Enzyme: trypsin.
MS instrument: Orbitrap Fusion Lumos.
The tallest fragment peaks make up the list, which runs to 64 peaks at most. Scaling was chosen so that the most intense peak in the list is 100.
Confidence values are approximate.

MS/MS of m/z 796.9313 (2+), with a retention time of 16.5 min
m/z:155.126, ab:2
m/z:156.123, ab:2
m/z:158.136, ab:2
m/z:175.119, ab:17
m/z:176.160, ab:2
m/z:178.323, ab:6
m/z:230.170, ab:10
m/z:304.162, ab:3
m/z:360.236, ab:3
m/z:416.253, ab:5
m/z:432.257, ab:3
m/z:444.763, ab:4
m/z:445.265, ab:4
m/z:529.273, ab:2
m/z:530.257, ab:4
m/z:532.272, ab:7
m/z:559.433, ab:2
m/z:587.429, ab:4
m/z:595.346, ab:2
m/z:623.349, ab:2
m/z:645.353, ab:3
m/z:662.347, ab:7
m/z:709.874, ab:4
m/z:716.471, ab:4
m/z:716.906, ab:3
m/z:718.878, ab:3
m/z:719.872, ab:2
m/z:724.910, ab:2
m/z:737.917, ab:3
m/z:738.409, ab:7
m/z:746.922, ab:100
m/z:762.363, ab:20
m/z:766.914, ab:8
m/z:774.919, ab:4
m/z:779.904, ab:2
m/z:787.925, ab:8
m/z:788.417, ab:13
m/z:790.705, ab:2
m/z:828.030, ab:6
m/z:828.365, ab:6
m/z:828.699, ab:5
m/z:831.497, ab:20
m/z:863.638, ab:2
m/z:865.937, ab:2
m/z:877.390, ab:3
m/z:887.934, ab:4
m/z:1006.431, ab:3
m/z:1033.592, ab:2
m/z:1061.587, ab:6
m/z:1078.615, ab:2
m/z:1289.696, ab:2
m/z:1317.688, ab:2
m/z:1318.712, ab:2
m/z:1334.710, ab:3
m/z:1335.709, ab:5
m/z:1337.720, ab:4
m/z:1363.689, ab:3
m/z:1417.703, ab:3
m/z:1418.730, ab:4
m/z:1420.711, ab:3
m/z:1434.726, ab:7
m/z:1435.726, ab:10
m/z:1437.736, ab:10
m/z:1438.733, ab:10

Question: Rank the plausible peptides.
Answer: (tmt)-K(tmt)EDTEK(succ)ER (fairly confident)

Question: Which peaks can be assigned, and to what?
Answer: y1 at 175.119, intact tag at 230.170, y2 at 304.162, y3 at 532.272, a1 at 559.433, b1 at 587.429, b6^2+ at 645.353, b7^2+ at 709.874, b2 at 716.471, y5 at 762.363, prec-H2O^2+ at 787.925, prec-NH3^2+ at 788.417, b3 at 831.497, y6 at 877.390, y7 at 1006.431, a5 at 1033.592, b5 at 1061.587, b6 at 1289.696, b7 at 1418.730

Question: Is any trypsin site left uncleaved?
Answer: Yes: after K1 (1 in all).

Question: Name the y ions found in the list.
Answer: y1, y2, y3, y5, y6 and y7.